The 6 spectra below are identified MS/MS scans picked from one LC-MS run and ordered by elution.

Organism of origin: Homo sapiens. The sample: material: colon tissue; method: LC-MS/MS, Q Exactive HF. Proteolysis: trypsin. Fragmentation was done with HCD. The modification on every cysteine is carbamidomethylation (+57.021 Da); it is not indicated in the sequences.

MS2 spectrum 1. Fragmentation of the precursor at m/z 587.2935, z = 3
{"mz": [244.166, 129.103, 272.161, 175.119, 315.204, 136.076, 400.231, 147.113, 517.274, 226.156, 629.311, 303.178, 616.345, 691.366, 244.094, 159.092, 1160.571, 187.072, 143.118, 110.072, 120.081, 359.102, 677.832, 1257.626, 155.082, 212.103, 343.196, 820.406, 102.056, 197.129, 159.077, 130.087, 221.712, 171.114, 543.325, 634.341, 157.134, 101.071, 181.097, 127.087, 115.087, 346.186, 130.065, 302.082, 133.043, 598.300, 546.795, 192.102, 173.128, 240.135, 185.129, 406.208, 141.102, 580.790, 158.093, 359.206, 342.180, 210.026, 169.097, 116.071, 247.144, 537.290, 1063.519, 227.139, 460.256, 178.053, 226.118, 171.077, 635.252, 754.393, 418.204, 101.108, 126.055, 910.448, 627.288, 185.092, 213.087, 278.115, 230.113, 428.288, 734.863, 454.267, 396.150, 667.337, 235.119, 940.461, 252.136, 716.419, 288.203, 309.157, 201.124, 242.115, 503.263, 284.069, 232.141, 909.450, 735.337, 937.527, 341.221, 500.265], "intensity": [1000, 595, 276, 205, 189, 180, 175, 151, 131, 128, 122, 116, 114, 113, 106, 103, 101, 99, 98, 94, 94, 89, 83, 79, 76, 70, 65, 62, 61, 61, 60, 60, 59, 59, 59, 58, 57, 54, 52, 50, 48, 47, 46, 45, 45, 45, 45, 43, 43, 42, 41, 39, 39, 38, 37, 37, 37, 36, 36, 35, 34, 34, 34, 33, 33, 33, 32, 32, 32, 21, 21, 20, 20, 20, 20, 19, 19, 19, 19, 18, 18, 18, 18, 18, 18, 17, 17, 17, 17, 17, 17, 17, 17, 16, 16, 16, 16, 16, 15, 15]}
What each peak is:
175.119 → y1 +R
303.178 → y2 +Q
400.231 → y3 +P
537.290 → y4 +H
634.341 → y5 +P
691.366 → y6 +G
346.186 → y6++
820.406 → y7 +E
1063.519 → y9 +GW
1160.571 → y10 +P
580.790 → y10++
1257.626 → y11 +P
629.311 → y11++
677.832 → y12++ +P
734.863 → y14++ +GG
406.208 → b4
503.263 → b5 +P
252.136 → b5++
754.393 → b8 +PPG
940.461 → b9 +W
158.093 → y1-NH3
192.102 → y3-NH3++
309.157 → y5-NH3++
101.108 → a1
212.103 → internal GGP
278.115 → internal YGG
101.071 → imm Q
102.056 → imm E
110.072 → imm H
136.076 → imm Y
159.092 → imm W
ID: KYGGPPPGWEGPHPQR (99%)
Theoretical neutral mass: 1758.8590 Da

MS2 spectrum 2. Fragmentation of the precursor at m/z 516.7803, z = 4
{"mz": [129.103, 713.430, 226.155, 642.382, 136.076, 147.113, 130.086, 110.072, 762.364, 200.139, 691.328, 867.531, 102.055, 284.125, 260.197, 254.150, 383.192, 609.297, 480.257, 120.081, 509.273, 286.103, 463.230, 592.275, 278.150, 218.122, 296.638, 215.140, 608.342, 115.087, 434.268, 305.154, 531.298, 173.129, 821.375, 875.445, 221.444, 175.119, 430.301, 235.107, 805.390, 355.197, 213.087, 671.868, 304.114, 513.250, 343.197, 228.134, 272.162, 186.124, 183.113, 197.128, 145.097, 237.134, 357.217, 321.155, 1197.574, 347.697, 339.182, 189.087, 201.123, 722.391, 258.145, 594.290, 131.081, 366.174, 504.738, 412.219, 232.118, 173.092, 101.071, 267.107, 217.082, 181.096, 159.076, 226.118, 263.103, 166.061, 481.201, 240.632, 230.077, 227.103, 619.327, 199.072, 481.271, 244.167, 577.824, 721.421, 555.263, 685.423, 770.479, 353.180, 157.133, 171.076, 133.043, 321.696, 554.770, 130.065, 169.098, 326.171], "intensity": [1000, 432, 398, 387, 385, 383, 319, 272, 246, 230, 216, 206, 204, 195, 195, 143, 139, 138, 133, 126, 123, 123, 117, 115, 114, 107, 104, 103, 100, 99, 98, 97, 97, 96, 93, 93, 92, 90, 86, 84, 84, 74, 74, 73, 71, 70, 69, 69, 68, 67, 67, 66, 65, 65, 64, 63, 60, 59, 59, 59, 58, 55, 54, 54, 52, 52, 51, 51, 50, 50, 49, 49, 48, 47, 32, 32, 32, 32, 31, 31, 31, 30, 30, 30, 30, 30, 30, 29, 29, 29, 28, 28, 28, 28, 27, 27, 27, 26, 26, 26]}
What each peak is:
147.113 → y1 +K
260.197 → y2 +L
430.301 → y4 +AV
642.382 → y6 +PD
321.696 → y6++
770.479 → y7 +K
867.531 → y8 +P
434.268 → y8++
577.824 → y11++ +DTA
671.868 → y13++ +TS
343.197 → b3 +KDV
480.257 → b4 +H
240.632 → b4++
609.297 → b5 +E
305.154 → b5++
412.219 → b7++ +IT
513.250 → b9++ +SD
1197.574 → b11 +TA
129.103 → y1-H2O
130.086 → y1-NH3
226.118 → b2-H2O
227.103 → b2-NH3
326.171 → b3-NH3
463.230 → b4-NH3
232.118 → b4-NH3++
592.275 → b5-NH3
296.638 → b5-NH3++
353.180 → b6-NH3++
504.738 → b9-NH3++
554.770 → b10-H2O++
555.263 → b10-NH3++
284.125 → internal PDA
286.103 → internal TSD-H2O
304.114 → internal TSD
366.174 → internal VHE
383.192 → internal PDAV
481.201 → internal DVHE
509.273 → internal PKPDA
608.342 → internal PKPDAV
102.055 → imm E
110.072 → imm H
ID: KDVHEITSDTAPKPDAVLK (99%)
Theoretical neutral mass: 2063.0899 Da

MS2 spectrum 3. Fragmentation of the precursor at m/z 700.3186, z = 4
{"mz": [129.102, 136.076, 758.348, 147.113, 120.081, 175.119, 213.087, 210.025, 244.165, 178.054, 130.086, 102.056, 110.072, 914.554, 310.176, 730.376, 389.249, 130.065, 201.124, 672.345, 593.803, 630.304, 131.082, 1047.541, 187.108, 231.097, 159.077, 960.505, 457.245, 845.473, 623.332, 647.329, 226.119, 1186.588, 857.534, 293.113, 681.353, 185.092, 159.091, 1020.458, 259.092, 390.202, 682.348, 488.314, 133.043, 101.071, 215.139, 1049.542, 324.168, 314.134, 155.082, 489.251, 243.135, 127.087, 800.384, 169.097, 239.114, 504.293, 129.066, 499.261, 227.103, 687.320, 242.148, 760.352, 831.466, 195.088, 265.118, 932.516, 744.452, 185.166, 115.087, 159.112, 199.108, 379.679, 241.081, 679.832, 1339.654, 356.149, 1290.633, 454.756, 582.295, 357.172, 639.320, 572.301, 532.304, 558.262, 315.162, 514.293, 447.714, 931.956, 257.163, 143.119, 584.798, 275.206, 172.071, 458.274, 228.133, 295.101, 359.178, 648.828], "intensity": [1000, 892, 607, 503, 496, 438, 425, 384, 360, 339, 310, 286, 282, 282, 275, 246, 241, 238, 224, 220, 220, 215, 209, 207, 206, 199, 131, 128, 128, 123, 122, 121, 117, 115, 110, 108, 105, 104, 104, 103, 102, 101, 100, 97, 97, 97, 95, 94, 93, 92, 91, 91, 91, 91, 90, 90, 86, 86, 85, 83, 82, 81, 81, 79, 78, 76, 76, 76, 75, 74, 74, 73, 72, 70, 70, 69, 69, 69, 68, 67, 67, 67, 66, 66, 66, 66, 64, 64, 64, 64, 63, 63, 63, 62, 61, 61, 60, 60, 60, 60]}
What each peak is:
147.113 → y1 +K
275.206 → y2 +K
389.249 → y3 +N
488.314 → y4 +V
845.473 → y8
932.516 → y9 +S
1047.541 → y10 +D
1339.654 → y12 +YE
1020.458 → y18++
159.077 → b2 +AS
630.304 → b5 +ERW
758.348 → b6 +Q
379.679 → b6++
129.102 → y1-H2O
130.086 → y1-NH3
131.082 → a2
314.134 → internal PDT
101.071 → imm Q
102.056 → imm E
136.076 → imm Y
159.091 → imm W
ID: ASERWQPDTEEEYEDSSGNVVNKK at M+1 (90%)
Theoretical neutral mass: 2796.2475 Da

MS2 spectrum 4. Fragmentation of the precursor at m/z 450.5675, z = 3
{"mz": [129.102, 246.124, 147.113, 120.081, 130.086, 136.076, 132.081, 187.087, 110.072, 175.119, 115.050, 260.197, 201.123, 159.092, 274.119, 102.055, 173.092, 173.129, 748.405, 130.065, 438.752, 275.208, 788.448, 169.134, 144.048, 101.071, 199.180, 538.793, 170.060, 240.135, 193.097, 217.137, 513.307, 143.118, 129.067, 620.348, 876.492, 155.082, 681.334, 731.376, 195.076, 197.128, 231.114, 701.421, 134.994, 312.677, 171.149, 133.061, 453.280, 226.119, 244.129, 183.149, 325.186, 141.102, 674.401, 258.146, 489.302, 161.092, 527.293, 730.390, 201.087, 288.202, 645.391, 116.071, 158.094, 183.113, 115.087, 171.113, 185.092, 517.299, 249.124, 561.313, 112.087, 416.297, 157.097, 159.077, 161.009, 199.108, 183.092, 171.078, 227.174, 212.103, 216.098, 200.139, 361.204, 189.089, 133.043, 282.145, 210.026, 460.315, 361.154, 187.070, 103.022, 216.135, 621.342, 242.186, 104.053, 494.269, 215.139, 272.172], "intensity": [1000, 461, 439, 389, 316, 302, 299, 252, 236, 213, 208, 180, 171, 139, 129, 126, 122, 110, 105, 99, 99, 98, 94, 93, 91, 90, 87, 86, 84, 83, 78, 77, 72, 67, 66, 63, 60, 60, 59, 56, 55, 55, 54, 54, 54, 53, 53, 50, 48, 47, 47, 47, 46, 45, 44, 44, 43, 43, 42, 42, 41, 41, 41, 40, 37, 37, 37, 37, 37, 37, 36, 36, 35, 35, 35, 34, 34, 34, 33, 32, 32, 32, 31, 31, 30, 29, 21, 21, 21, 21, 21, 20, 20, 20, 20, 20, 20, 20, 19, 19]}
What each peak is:
147.113 → y1 +K
260.197 → y2 +L
460.315 → y4 +SI
620.348 → y5 +C
748.405 → y6 +Q
876.492 → y7 +K
438.752 → y7++
538.793 → y9++ +AE
274.119 → b2 +SW
129.102 → y1-H2O
130.086 → y1-NH3
242.186 → y2-H2O
730.390 → y6-H2O
731.376 → y6-NH3
494.269 → y8-H2O++
246.124 → a2
361.154 → internal CSI
101.071 → imm Q
102.055 → imm E
133.043 → imm C(cam)
159.092 → imm W
ID: SWAEKQCSILK (98%)
Theoretical neutral mass: 1348.6809 Da

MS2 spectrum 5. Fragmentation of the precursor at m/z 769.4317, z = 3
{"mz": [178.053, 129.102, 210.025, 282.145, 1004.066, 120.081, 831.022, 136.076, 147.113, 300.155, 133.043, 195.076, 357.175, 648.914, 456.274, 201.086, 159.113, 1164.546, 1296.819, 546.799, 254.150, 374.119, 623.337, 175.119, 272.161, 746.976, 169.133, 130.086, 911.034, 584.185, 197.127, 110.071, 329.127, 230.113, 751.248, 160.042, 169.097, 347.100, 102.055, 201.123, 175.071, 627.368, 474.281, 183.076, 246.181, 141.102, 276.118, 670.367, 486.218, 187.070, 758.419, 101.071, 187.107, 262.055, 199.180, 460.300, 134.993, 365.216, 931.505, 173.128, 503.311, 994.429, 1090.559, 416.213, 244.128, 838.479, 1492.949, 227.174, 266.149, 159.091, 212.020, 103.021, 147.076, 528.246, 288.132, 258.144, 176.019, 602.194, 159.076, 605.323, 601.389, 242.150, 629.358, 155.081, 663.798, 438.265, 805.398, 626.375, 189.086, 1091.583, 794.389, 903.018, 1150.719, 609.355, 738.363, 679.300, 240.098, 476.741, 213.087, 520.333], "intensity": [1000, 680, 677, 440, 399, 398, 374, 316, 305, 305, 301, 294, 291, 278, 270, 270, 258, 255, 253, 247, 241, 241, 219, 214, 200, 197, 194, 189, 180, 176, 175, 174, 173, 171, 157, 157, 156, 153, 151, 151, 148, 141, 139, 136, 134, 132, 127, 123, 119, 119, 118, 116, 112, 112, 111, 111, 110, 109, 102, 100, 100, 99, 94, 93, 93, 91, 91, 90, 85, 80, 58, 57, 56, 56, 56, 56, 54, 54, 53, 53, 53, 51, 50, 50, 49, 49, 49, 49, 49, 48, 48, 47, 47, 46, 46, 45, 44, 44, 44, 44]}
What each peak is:
147.113 → y1 +K
246.181 → y2 +V
601.389 → y5 +LLE
1296.819 → y11
648.914 → y11++
1492.949 → y13 +PV
746.976 → y13++
831.022 → y15++ +PA
911.034 → y16++ +C
1004.066 → y18++ +GE
201.086 → b2 +[Acetyl]-AS
300.155 → b3 +V
357.175 → b4 +G
486.218 → b5 +E
129.102 → y1-H2O
130.086 → y1-NH3
183.076 → b2-H2O
282.145 → b3-H2O
272.161 → a3
244.128 → internal SVG
266.149 → internal PAP
329.127 → internal CPA
347.100 → internal GEC
365.216 → internal PAPV
102.055 → imm E
133.043 → imm C(cam)
ID: [Acetyl]-ASVGECPAPVPVKDKKLLEVK (99%)
Theoretical neutral mass: 2305.2716 Da

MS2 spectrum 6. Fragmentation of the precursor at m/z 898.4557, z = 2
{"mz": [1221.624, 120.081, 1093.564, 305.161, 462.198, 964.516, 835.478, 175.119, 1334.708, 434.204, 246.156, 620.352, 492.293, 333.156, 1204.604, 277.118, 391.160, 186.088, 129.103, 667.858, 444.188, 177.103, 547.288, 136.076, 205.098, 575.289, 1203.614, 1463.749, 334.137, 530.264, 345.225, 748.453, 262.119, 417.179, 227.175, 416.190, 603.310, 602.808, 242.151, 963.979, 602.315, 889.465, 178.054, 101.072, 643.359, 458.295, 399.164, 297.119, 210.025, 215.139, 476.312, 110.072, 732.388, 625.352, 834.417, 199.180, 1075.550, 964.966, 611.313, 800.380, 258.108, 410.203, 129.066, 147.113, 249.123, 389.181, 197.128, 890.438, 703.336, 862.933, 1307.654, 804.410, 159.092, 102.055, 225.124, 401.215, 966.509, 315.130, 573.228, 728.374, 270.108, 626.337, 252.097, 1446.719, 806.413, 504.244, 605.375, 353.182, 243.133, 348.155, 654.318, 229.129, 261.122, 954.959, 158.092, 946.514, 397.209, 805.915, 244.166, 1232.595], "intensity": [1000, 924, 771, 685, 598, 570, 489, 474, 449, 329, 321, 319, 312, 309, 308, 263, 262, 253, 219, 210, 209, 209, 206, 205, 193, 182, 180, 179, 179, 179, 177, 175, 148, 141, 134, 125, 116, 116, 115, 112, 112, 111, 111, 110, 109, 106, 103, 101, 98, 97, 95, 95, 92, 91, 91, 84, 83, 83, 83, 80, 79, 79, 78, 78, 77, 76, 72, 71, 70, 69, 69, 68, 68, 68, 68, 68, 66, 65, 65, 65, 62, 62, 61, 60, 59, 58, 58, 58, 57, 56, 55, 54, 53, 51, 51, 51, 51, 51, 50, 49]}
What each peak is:
175.119 → y1 +R
246.156 → y2 +A
345.225 → y3 +V
492.293 → y4 +F
620.352 → y5 +Q
748.453 → y6 +K
835.478 → y7 +S
964.516 → y8 +E
1093.564 → y9 +E
547.288 → y9++
1221.624 → y10 +Q
611.313 → y10++
1334.708 → y11 +I
667.858 → y11++
1463.749 → y12 +E
805.915 → y13++ +F
834.417 → y14++ +G
862.933 → y15++ +G
129.066 → b2 +AG
186.088 → b3 +G
333.156 → b4 +F
462.198 → b5 +E
575.289 → b6 +I
703.336 → b7 +Q
229.129 → y2-NH3
946.514 → y8-H2O
1075.550 → y9-H2O
1203.614 → y10-H2O
1204.604 → y10-NH3
602.315 → y10-H2O++
1446.719 → y12-NH3
444.188 → b5-H2O
101.072 → a2
158.092 → a3
305.161 → a4
434.204 → a5
177.103 → internal GF-CO
205.098 → internal GF
215.139 → internal EI-CO
225.124 → internal EI-H2O
242.151 → internal IQ
243.133 → internal EI
249.123 → internal FE-CO
258.108 → internal QE
262.119 → internal GGF
277.118 → internal FE
334.137 → internal GFE
391.160 → internal GGFE
102.055 → imm E
120.081 → imm F
806.413 → y13++ 13C
ID: AGGFEIQEESKQFVAR (99%)
Theoretical neutral mass: 1794.8901 Da